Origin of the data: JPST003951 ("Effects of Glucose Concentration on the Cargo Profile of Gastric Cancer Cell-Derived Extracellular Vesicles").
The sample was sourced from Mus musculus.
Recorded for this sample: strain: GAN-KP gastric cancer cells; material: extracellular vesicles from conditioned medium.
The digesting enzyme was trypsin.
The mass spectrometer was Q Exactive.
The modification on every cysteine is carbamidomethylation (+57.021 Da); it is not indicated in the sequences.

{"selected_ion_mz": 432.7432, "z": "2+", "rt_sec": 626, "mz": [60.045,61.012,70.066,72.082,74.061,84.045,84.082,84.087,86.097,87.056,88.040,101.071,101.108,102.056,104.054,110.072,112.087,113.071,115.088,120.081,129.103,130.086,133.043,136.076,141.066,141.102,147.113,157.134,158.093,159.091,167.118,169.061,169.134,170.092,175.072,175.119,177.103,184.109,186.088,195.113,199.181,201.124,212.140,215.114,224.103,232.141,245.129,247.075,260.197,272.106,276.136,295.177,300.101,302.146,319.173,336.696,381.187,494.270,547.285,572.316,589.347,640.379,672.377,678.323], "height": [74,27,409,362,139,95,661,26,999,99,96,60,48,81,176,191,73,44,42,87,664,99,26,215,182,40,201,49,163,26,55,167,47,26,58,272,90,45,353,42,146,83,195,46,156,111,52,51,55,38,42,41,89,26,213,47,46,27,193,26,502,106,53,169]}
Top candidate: KM[Oxidation]PFIGR 90%
Mods: oxidation on M2
Formula: C39H65N11O9S
Monoisotopic mass: 863.4687 Da
Error: +3.6 ppm
Share of listed intensity explained: 42%
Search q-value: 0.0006
Taxon: Mus musculus
Precursor neutral mass: 863.472 Da
Labelled peaks: 86.097 L/I immonium; 84.082 K-NH3 immonium; 589.347 y5; 70.066 P immonium; 175.119 y1; 212.140 b2-CH4SO; 104.054 M immonium; 158.093 y1-NH3; 232.141 y2; 120.081 F immonium; 112.087 R-NH3 immonium; 101.108 a1; 215.114 y2-NH3; 276.136 b2; 295.177 y5++; 572.316 y5-NH3